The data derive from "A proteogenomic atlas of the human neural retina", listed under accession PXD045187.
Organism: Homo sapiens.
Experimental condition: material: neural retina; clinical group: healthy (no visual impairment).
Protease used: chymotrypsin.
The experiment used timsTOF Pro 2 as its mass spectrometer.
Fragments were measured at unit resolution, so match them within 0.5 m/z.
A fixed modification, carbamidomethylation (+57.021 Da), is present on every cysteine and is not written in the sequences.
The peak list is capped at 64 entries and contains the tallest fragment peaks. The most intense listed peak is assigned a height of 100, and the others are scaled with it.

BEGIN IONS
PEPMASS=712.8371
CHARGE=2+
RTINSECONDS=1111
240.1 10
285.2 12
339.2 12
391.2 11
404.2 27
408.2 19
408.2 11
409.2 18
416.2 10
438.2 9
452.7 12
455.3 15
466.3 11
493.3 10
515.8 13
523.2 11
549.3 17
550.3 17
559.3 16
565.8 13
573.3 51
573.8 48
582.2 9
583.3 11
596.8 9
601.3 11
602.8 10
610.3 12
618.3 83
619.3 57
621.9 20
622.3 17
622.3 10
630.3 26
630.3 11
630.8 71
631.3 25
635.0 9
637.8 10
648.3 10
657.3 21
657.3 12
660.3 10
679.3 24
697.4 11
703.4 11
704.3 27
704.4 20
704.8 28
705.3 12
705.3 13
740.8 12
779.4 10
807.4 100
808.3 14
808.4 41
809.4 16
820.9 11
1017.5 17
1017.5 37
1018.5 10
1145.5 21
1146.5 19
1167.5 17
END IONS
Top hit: FHHQEQPLQNF (confidence 0.99)
Mods: none
Calculated monoisotopic mass: 1423.6633 Da
Protein: Protein canopy homolog 4 (CNPY4, Q8N129)
Position in protein: 172-182
Neutral mass: 1423.660 Da
Matched peaks:
* 408.2 = y3
* 618.3 = y5
* 285.2 = b2
* 550.3 = b4
* 679.3 = b5
* 807.4 = b6
* 1017.5 = b8
* 1145.5 = b9
* 573.3 = b9²⁺
* 391.2 = y3-NH3
* 601.3 = y5-NH3
* 404.2 = b3-H2O
* 808.3 = b6 13C
* 1018.5 = b8 13C
* 1146.5 = b9 13C